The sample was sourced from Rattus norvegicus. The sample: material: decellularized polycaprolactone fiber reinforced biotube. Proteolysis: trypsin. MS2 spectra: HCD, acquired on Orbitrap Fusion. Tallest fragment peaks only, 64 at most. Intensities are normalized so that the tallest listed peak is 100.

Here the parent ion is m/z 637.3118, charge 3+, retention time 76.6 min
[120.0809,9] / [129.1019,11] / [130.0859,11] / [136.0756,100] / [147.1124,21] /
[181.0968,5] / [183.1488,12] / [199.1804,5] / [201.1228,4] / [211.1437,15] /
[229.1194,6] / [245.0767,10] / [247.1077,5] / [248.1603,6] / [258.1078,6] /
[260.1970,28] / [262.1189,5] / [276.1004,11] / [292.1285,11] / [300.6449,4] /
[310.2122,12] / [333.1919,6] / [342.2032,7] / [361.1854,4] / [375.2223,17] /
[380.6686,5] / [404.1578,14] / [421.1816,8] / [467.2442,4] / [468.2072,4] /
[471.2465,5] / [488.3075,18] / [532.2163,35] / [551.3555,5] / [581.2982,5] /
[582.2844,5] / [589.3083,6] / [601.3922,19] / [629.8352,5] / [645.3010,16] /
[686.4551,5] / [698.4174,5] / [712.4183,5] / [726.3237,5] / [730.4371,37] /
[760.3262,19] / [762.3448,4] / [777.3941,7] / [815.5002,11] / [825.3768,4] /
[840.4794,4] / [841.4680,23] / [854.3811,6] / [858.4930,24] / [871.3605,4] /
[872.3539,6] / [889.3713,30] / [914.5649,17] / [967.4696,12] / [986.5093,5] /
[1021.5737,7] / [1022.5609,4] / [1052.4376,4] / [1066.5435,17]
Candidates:
  M(+15.99)QQQLDEYQELLDIK	99%
Modified residues: oxidation on M1 | Bonds covered: 13 of 14 | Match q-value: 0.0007 | Measured neutral mass: 1908.914 Da
Interpreted peaks: y1 +K = 147.1124, y2 +I = 260.1970, y3 +D = 375.2223, y4 +L = 488.3075, y5 +L = 601.3922, y6 +E = 730.4371, y7 +Q = 858.4930, b2 +M(+15.99)Q = 276.1004, b3 +Q = 404.1578, b4 +Q = 532.2163, b5 +L = 645.3010, b6 +D = 760.3262, b7 +E = 889.3713, b8 +Y = 1052.4376, y1-H2O = 129.1019, y1-NH3 = 130.0859, y6-H2O = 712.4183, y7-H2O = 840.4794, y7-NH3 = 841.4680, b7-CH4SO = 825.3768, b7-H2O = 871.3605, b7-NH3 = 872.3539, int(LD-CO) = 201.1228, int(LD) = 229.1194, int(DE) = 245.0767, int(QE) = 258.1078, int(YQ) = 292.1285, int(LLD) = 342.2032, int(ELLD) = 471.2465, immonium Y = 136.0756